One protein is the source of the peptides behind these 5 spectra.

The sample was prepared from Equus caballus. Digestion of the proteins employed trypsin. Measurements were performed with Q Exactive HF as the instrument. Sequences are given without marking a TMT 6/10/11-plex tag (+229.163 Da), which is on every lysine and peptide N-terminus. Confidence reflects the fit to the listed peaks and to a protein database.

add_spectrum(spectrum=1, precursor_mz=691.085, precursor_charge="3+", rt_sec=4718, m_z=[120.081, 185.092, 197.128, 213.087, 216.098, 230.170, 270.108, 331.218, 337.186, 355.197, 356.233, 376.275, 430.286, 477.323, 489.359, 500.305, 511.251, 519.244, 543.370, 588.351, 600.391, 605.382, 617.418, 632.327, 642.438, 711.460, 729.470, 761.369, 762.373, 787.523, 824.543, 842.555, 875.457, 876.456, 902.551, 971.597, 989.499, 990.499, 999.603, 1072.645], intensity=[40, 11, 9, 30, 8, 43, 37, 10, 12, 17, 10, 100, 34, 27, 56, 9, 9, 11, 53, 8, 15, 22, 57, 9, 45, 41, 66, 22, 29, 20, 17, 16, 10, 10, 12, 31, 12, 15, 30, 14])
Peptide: TVIVSIETPDGIQIK
Posterior probability: 0.99
Interpreted peaks:
  185.092 internal-PD-CO
  213.087 internal-PD
  230.170 tag ion
  270.108 internal-PDG
  331.218 b1
  376.275 y1
  430.286 b2
  489.359 y2
  500.305 y7^2
  511.251 internal-PDGIQ
  543.370 b3
  600.391 y3-NH3
  617.418 y3
  642.438 b4
  711.460 b5-H2O
  729.470 b5
  787.523 y5
  824.543 b6-H2O
  842.555 b6
  902.551 y6
  971.597 b7
  999.603 y7
  1072.645 b8

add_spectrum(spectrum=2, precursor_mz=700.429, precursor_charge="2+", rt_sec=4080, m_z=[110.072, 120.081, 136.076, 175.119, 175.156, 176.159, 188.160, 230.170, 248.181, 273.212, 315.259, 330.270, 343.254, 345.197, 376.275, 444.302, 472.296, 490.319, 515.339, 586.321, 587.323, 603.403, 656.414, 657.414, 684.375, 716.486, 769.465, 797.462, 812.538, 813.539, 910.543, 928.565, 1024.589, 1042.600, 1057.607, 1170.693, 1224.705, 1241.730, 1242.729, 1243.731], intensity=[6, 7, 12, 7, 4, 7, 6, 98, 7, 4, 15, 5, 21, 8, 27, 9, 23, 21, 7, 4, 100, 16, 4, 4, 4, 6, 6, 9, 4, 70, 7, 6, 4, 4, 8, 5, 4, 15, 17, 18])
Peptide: LEDPLLNK
Posterior probability: 0.99
Interpreted peaks:
  230.170 tag ion
  315.259 a1
  343.254 b1
  376.275 y1
  444.302 a2
  472.296 b2
  490.319 y2
  587.323 b3
  603.403 y3
  684.375 b4
  716.486 y4
  769.465 a5
  797.462 b5
  813.539 y5
  910.543 b6
  928.565 y6
  1024.589 b7
  1057.607 y7

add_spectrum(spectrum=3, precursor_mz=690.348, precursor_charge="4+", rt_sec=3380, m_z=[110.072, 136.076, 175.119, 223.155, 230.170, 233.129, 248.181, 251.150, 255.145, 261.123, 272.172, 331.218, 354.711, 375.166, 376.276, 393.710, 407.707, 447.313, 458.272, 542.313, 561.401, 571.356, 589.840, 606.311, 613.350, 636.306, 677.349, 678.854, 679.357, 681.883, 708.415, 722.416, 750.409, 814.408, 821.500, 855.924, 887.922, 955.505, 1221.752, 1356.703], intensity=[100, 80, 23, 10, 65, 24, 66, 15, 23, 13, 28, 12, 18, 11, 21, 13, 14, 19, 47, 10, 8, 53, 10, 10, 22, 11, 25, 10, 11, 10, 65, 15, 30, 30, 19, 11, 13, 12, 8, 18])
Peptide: TM(ox)QAHPYNTLGGSGNYLHLSVPR
Posterior probability: 0.99
Interpreted peaks:
  110.072 H immonium
  136.076 Y immonium
  175.119 y1
  223.155 internal-LH-CO
  230.170 tag ion
  233.129 internal-PY-CO
  251.150 internal-LH
  255.145 y2-NH3
  261.123 internal-PY
  272.172 y2
  331.218 b1
  354.711 y6^2
  375.166 internal-PYN
  407.707 b5^2
  458.272 y4
  542.313 b3-CH4SO
  571.356 y5
  606.311 b3
  613.350 b4-CH4SO
  636.306 b9-H2O^2
  677.349 b4
  678.854 y13^2
  679.357 y13^2 13C
  708.415 y6
  750.409 b5-CH4SO
  814.408 b5
  821.500 y7
  887.922 b15^2
  1356.703 y13

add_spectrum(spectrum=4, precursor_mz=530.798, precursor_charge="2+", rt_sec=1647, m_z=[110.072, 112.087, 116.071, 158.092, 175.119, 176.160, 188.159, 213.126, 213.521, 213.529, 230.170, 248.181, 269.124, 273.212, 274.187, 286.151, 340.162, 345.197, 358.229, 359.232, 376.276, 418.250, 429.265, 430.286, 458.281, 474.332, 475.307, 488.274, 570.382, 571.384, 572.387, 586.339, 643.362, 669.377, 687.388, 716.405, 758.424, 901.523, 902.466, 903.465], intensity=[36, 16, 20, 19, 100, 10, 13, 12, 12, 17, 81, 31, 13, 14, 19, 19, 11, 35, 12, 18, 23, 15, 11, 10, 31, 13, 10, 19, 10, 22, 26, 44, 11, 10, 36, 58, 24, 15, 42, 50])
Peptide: DLQTAQR
Posterior probability: 0.99
Interpreted peaks:
  112.087 R-NH3 immonium
  158.092 y1-NH3
  175.119 y1
  230.170 tag ion
  286.151 y2-NH3
  345.197 b1
  430.286 a2
  458.281 b2
  586.339 b3
  669.377 b4-H2O
  687.388 b4
  716.405 y6
  758.424 b5

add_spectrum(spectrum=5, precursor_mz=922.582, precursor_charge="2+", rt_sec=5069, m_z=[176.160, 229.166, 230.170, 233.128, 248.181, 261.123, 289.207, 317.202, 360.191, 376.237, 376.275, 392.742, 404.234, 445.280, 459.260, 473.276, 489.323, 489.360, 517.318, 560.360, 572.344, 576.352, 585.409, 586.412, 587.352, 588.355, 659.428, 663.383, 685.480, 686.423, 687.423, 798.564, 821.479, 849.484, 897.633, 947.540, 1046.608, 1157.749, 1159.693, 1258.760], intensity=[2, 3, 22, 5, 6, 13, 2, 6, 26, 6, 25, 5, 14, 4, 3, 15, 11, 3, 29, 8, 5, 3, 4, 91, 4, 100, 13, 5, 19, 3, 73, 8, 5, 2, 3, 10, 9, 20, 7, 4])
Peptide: SSLAVPYVIVPLK
Posterior probability: 0.99
Interpreted peaks:
  230.170 tag ion
  233.128 internal-PY-CO
  261.123 internal-PY
  289.207 a1
  317.202 b1
  360.191 internal-VPY
  376.237 a2
  376.275 y1
  404.234 b2
  459.260 internal-VPYV
  473.276 internal-PYVI
  489.323 a3
  489.360 y2
  517.318 b3
  560.360 a4
  572.344 internal-PYVIV
  586.412 y3
  588.355 b4
  659.428 a5
  685.480 y4
  687.423 b5
  798.564 y5
  897.633 y6
  947.540 b7
  1046.608 b8
  1157.749 y8
  1159.693 b9
  1258.760 b10

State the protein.
Complement C3 (C3, A0A9L0RG95).